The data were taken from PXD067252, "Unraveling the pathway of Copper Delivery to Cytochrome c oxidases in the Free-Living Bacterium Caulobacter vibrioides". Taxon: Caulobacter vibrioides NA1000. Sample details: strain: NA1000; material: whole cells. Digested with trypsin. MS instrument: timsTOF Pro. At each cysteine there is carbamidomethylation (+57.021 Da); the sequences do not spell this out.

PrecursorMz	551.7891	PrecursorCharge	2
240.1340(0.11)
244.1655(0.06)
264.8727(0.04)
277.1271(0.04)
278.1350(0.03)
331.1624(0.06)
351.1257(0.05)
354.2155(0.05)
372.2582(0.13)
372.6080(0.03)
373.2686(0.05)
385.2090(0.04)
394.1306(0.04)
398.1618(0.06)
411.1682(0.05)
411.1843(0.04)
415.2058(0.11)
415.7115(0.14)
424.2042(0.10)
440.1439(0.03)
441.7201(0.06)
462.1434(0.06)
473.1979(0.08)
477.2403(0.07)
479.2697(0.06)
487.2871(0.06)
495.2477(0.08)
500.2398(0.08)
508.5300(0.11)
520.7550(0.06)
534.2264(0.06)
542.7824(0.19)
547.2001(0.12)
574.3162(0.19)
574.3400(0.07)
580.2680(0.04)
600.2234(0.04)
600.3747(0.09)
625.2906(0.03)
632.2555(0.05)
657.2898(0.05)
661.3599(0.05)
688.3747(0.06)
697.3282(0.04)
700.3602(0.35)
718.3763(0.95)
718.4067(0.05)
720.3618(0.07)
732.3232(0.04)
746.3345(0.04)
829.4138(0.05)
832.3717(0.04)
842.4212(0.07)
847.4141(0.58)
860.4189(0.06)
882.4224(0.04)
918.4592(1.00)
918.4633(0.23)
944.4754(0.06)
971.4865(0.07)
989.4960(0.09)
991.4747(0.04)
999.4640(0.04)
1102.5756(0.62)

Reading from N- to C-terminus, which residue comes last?
K (lysine).

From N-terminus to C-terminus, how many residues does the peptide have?
Residue count: 11.

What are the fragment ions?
{"918.4592": "y9", "718.3763": "y7", "1102.5756": "precursor", "847.4141": "y8", "700.3602": "y7-H2O", "574.3162": "y5", "542.7824": "precursor-H2O^2+", "372.2582": "y3", "415.2058": "y8-H2O^2+", "424.2042": "y8^2+", "989.4960": "y10", "495.2477": "y10^2+", "971.4865": "y10-H2O", "244.1655": "y2", "487.2871": "y4", "331.1624": "int. SDK", "661.3599": "y6", "829.4138": "y8-H2O", "385.2090": "b4"}

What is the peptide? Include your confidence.
LAAEGSSDKPK
Confidence: 99%

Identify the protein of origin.
DNA topoisomerase 1 (topA, A0A0H3CA12), residues 672 to 682.

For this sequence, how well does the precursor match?
Calculated m/z 551.7906 implies an error of -2.7 ppm.